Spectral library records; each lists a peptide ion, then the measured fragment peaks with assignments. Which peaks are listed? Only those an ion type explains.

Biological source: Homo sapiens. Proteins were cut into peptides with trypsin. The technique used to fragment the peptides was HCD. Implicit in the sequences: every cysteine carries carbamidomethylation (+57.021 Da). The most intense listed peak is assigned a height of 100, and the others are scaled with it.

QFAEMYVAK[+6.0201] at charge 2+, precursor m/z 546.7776
120.08 45 imm(F)
135.12 36 y1-H2O
136.08 80 imm(Y)
136.11 28 y1-NH3
153.13 67 y1
173.09 16 internal AE-CO
201.09 48 internal AE
224.17 91 y2
248.14 62 a2
258.12 18 b2-H2O
259.11 22 b2-NH3
276.14 13 b2
295.11 14 internal MY
323.24 43 y3
330.14 29 b3-NH3
332.13 21 internal AEM
394.18 14 internal MYV
424.15 16 internal EMY
458.20 15 b4-H2O
459.19 30 b4-NH3
486.30 51 y4
495.19 19 internal AEMY
537.77 99 parent-H2O(2+)
589.24 41 b5-H2O
617.34 65 y5
728.37 20 y6-H2O
746.38 55 y6
752.31 61 b6-H2O
817.42 100 y7
851.37 27 b7-H2O
964.49 18 y8
Certainty: 99%

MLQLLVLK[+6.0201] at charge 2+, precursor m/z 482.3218
135.12 5 y1-H2O
136.11 5 y1-NH3
153.13 12 y1
185.16 2 internal LV-CO
213.16 3 internal LV
214.15 4 internal LQ-CO
217.14 100 a2
227.18 5 internal LL
242.15 16 internal LQ
245.13 13 b2
248.21 2 y2-H2O
266.22 17 y2
326.24 7 internal LLV
327.24 2 internal LLV isotope
355.23 18 internal LQL
365.29 13 y3
373.19 7 b3
416.80 2 y7(2+)
454.30 11 internal QLLV
468.32 5 internal LQLL
478.37 12 y4
486.27 3 b4
591.45 21 y5
702.49 16 y6-NH3
719.51 43 y6
815.57 2 y7-NH3
832.60 23 y7
Certainty: 99%

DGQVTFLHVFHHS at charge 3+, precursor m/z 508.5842
120.08 22 imm(F)
145.06 59 a2
173.06 75 b2
183.11 49 internal VT-H2O
186.09 29 internal GQ
201.12 20 internal VT
221.13 38 internal TF-CO
225.10 26 y2-H2O
243.11 84 y2
249.12 30 internal TF
283.10 27 b3-H2O
301.11 64 b3
380.17 23 y3
382.19 43 y6(2+)
438.73 30 y7(2+)
512.26 45 y8(2+)
521.26 13 internal HVFH
527.24 34 y4
553.78 21 y9-H2O(2+)
562.79 100 y9(2+)
612.32 61 y10(2+)
626.30 41 y5
667.84 30 y11-NH3(2+)
763.36 63 y6
876.45 25 y7
Certainty: 99%

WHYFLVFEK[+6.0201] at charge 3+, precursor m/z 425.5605
120.08 9 imm(F)
135.12 19 y1-H2O
136.08 14 imm(Y)
136.11 20 y1-NH3
153.13 50 y1
159.09 9 imm(W)
219.15 16 internal VF-CO
247.14 14 internal VF
249.12 22 internal FE-CO
264.17 44 y2-H2O
264.66 6 y4(2+)
277.12 16 internal FE
282.18 42 y2
296.15 6 a2
301.13 9 internal HY
324.15 76 b2
429.24 100 y3
448.20 6 internal HYF
487.21 79 b3
528.31 56 y4
561.28 5 internal HYFL
606.28 14 a4
634.28 51 b4
641.40 6 y5
719.37 12 a5
747.36 21 b5
Certainty: 99%

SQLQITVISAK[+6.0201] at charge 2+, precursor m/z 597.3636
135.12 3 y1-H2O
153.13 6 y1
173.13 5 internal TV-CO
187.14 4 internal IT-CO
188.10 7 a2
197.13 3 internal IT-H2O
199.07 9 b2-NH3
201.12 4 internal TV
214.15 3 internal QL-CO
215.14 3 internal IT
216.10 100 b2
224.17 4 y2
242.15 15 internal QL
296.20 4 internal ITV-H2O
311.20 19 y3
314.21 3 internal ITV
329.18 18 b3
355.23 3 internal LQI
424.29 14 y4
440.21 4 b4-NH3
442.27 4 internal QITV
457.24 5 b4
523.35 8 y5
544.84 4 y10-H2O(2+)
624.40 32 y6
737.49 38 y7
848.52 11 y8-NH3
865.55 38 y8
978.63 47 y9
1089.66 4 y10-NH3
Certainty: 99%